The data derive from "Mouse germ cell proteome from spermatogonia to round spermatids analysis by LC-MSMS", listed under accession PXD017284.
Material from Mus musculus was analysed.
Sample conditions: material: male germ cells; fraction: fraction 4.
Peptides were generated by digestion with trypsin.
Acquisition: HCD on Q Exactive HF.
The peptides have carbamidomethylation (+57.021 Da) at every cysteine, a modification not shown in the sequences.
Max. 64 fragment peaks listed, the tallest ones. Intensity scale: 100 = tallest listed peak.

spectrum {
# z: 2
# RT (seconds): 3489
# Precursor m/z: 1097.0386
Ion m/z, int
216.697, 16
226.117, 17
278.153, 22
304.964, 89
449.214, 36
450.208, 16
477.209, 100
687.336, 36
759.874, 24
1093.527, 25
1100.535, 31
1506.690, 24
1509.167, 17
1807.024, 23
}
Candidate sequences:
1. (pyro)-QLDHPLPTAHPQVTYAYMK, 0.90
Modifications: cyclisation to pyroglutamate on the N-terminus
Molecular formula: C101H149N25O28S
Calculated mass: 2192.0725 Da
Error: -4.5 ppm
Cleavages seen: 5 of 18
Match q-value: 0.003
Measured neutral mass: 2192.063 Da
Order taken from the database: Q1-H4, P5-L6, P7-H10, P11-T14, Y15-Y17, M18-K19
Ions assigned:
226.117  PQ internal
278.153  y2
477.209  b4
687.336  b6
759.874  b14^2+
1093.527  b10
1100.535  y9